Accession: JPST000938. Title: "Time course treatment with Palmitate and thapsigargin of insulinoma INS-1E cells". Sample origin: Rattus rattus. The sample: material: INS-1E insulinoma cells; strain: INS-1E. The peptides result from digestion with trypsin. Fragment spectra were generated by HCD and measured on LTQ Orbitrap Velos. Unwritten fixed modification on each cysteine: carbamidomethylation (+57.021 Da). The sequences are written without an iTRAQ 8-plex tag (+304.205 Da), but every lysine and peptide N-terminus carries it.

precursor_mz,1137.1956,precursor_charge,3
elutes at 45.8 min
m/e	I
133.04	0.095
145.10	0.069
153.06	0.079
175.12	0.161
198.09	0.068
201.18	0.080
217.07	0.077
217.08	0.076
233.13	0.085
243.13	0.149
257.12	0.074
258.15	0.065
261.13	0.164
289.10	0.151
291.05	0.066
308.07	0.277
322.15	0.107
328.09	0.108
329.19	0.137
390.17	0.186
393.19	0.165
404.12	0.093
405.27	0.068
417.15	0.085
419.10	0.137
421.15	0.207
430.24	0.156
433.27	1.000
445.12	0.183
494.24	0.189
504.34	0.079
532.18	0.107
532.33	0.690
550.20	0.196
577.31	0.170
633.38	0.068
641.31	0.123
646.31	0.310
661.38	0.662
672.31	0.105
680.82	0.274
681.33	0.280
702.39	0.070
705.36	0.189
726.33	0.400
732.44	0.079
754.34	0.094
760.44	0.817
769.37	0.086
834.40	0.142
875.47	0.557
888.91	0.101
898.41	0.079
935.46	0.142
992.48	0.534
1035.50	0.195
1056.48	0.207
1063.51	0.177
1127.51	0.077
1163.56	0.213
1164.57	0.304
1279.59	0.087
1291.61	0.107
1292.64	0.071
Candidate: QVEVDCQQCM(+15.99)LEILDTAGTEQFTAM(+15.99)R
Match confidence: 99%
Also possible: none
Modifications: oxidation on M10 and oxidation on M25
Formula: C133[13C]7H229N38[15N]O51S4
Calculated monoisotopic mass: 3408.5613 Da
Backbone bonds with an ion: 18 of 25
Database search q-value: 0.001
What each peak is: 133.04 (imm C(cam)), 153.06 (y2-NH3++), 175.12 (y1), 217.08 (internal DT), 233.13 (internal M(+15.99)L-CO), 243.13 (internal LE), 257.12 (internal QQ), 258.15 (y2-CH4SO), 261.13 (internal M(+15.99)L), 289.10 (internal CQ), 308.07 (internal CM(+15.99)), 322.15 (y2), 329.19 (y3-CH4SO), 390.17 (internal M(+15.99)LE), 393.19 (y3), 404.12 (internal DCQ), 405.27 (a1), 417.15 (internal CQQ), 421.15 (internal CM(+15.99)L), 430.24 (y4-CH4SO), 433.27 (b1), 494.24 (y4), 504.34 (a2), 532.18 (internal DCQQ), 532.33 (b2), 550.20 (internal CM(+15.99)LE), 577.31 (y5-CH4SO), 633.38 (a3), 641.31 (y5), 661.38 (b3), 672.31 (y12++), 705.36 (y6-CH4SO), 732.44 (a4), 760.44 (b4), 769.37 (y6), 834.40 (y7-CH4SO), 875.47 (b5), 898.41 (y7), 935.46 (y8-CH4SO), 992.48 (y9-CH4SO), 1035.50 (b6), 1056.48 (y9), 1063.51 (y10-CH4SO), 1127.51 (y10), 1163.56 (b7), 1164.57 (y11-CH4SO), 1279.59 (y12-CH4SO), 1291.61 (b8), 1292.64 (b8 isotope)